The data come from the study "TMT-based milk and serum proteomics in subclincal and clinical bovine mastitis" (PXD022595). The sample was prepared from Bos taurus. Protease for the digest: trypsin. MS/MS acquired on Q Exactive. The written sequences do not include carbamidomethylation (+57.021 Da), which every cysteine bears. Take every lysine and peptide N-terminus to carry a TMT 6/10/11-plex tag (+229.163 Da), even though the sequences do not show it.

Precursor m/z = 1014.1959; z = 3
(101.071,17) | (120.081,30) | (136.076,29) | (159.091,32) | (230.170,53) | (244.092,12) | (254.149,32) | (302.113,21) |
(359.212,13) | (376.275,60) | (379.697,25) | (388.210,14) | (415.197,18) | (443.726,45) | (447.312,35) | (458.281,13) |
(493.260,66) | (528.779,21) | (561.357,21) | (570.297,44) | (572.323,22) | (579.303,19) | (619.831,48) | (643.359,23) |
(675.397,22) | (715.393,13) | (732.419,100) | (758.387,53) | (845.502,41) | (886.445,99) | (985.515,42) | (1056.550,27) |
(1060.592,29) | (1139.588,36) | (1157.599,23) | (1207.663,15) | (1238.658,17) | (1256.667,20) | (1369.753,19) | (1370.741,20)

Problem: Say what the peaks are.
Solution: y(1) (376.275); y(2) (447.312); y(3) (561.357); y(4) (675.397); y(5) (732.419); y(6) (845.502); y(8) (1060.592); y(9) (1207.663); b(1) (359.212); b(2) (458.281); b(3) (572.323); b(4) (643.359); b(5) (758.387); b(6) (886.445); b(7) (985.515); b(8) (1056.550); b(9) (1157.599); b(10) (1256.667); b(11) (1369.753); y(5)-17 (715.393); b(9)-18 (1139.588); b(10)-18 (1238.658); int DQ (244.092); int WD (302.113); int IWD (415.197); Imm-Q (101.071); Imm-F (120.081); Imm-Y (136.076); Imm-W (159.091); tag ion (230.170)

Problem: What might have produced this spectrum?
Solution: EVNADQVATVIWDYFSQLGNNAK
Certainty: 99%
Alternatives: none close

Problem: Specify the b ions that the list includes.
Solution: b1, b2, b3, b4, b5, b6, b7, b8, b9, b10 and b11.

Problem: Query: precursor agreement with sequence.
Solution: The m/z should be 1014.1975 in theory, so the error is -1.6 ppm.